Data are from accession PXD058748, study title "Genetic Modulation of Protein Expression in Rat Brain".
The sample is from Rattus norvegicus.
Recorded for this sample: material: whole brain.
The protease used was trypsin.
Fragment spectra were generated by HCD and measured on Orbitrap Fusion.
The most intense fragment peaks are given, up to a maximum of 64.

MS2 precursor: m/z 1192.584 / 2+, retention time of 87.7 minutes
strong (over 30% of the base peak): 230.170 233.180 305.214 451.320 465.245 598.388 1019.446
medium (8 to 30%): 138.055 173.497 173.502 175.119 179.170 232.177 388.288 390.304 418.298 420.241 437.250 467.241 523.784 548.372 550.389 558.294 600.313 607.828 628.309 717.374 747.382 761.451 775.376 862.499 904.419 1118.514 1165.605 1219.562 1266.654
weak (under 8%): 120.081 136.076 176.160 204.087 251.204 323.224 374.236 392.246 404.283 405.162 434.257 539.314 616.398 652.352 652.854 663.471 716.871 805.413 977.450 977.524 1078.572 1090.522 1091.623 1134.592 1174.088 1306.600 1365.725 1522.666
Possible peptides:
#1 [TMTpro]-C[Carbamidomethyl]YFEDVTSTDTYFK[TMTpro] (prob. 0.99)
PTMs: a TMTpro tag on the N-terminus, carbamidomethylation on C1 and a TMTpro tag on K14 | Elemental formula: C96[13C]14H160N18[15N]4O34S | Explained intensity: 58% | Backbone bonds with an ion: 13 of 13 | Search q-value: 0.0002 | Source protein: Synaptic vesicle glycoprotein 2B (Sv2b, Q63564) | Precursor neutral mass: 2383.153 Da | Order not fixed by the main ion series: none
Ions assigned: immonium F = 120.081, immonium Y = 136.076, cleaved tag = 305.214, int TSTD = 405.162, a1 = 437.250, y1 = 451.320, b1 = 465.245, y2 = 598.388, a2 = 600.313, b2 = 628.309, a3 = 747.382, y3 = 761.451, b3 = 775.376, y4 = 862.499, b4 = 904.419, y5 = 977.524, b5 = 1019.446, y6 = 1078.572, a6 = 1090.522, b6 = 1118.514, y7 = 1165.605, b7 = 1219.562, y8 = 1266.654, b8 = 1306.600, y9 = 1365.725, b10 = 1522.666